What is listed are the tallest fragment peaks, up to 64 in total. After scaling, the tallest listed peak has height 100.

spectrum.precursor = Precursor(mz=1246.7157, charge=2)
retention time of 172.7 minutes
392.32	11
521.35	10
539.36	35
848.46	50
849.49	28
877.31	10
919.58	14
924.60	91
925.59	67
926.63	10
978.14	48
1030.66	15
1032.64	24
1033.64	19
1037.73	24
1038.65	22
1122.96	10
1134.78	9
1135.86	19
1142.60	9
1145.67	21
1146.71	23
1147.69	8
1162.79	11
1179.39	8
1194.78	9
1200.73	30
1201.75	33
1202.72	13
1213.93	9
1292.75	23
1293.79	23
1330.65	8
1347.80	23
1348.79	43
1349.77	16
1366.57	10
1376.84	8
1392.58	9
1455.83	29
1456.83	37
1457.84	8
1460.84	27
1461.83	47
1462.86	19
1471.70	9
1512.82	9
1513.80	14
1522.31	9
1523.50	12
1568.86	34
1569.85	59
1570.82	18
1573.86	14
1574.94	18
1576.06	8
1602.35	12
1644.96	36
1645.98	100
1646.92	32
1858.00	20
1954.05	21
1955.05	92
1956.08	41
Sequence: [TMTpro]-SFPPDAILFYIPQIVQALR - 0.99
Mods: a TMTpro tag on the N-terminus
Elemental formula: C114[13C]7H187N25[15N]2O29
Calculated mass: 2491.4164 Da
Share of listed intensity explained: 41%
Source protein: Phosphatidylinositol 4-kinase alpha (PI4KA, P42356)
Location: 1644-1662
Species: Homo sapiens
Residues whose order the peaks leave open: P3-D5, P12-R19
Fragment assignments:
  392.32 b1
  521.35 b2-H2O
  539.36 b2
  848.46 b5
  849.49 b5 13C
  919.58 b6
  924.60 y8
  925.59 y8 13C
  1032.64 b7
  1033.64 b7 13C
  1037.73 y9
  1145.67 b8
  1200.73 y10
  1292.75 b9
  1293.79 b9 13C
  1347.80 y11
  1455.83 b10
  1460.84 y12
  1568.86 b11
  1573.86 y13
  1644.96 y14
  1954.05 y17

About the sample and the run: The sample was obtained from Homo sapiens. The sample was digested using trypsin. Note that the data were acquired on Orbitrap Fusion Lumos with CID fragmentation. Fragment tolerance: 0.5 m/z.